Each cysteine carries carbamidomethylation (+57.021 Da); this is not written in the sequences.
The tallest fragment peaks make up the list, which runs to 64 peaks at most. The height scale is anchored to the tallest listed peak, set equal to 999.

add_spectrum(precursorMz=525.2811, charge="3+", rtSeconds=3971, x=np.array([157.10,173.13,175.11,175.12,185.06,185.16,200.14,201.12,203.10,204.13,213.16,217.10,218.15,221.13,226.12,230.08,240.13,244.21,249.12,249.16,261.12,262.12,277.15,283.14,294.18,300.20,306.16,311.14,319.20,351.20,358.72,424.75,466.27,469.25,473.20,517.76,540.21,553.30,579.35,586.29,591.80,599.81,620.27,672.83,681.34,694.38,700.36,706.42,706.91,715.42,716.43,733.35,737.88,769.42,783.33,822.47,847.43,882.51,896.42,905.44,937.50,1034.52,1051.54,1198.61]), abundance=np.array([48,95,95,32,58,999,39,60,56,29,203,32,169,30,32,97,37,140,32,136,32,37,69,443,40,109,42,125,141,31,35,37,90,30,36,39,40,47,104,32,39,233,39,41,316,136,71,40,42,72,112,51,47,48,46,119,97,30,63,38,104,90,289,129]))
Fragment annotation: [(185.16, "a2"), (283.14, "int(YF-CO)"), (681.34, "y11^2"), (1051.54, "y9"), (599.81, "y10^2"), (213.16, "b2"), (218.15, "y2"), (319.20, "y3"), (249.16, "int(IY-CO)"), (694.38, "y6"), (1198.61, "y10"), (311.14, "int(YF)"), (822.47, "y7"), (937.50, "y8"), (579.35, "y5"), (230.08, "int(ND)"), (1034.52, "y9-NH3"), (466.27, "y4"), (277.15, "int(IY)"), (201.12, "y2-NH3"), (737.88, "y12^2"), (672.83, "y11-NH3^2"), (540.21, "int(YFND)"), (517.76, "y9-NH3^2"), (200.14, "y2-H2O"), (262.12, "int(FN)"), (473.20, "int(NDKD)"), (249.12, "int(FT)"), (221.13, "int(FT-CO)"), (469.25, "y8^2")]
Candidates:
* VIYFNDKDLFTAK (confidence 99%)
Chemical formula: C75H112N16O21 | Monoisotopic mass: 1572.8188 Da | Explained intensity: 71% | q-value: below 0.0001 | Protein match: TLDc domain-containing protein (EHI_161900, C4M6N3) | Protein positions: 105-117 | Protein's organism: Entamoeba histolytica

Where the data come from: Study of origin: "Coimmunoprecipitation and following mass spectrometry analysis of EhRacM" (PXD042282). The origin of the sample is Entamoeba histolytica HM-1:IMSS. Experimental condition: strain: HM-1:IMSS; material: trophozoites; genotype: HA-EhRacM overexpression; treatment: DSP crosslinking; medium: BIS medium; extract: anti-HA co-immunoprecipitation eluate. Protein digestion was performed with trypsin. The mass spectrometer was Orbitrap Fusion Lumos.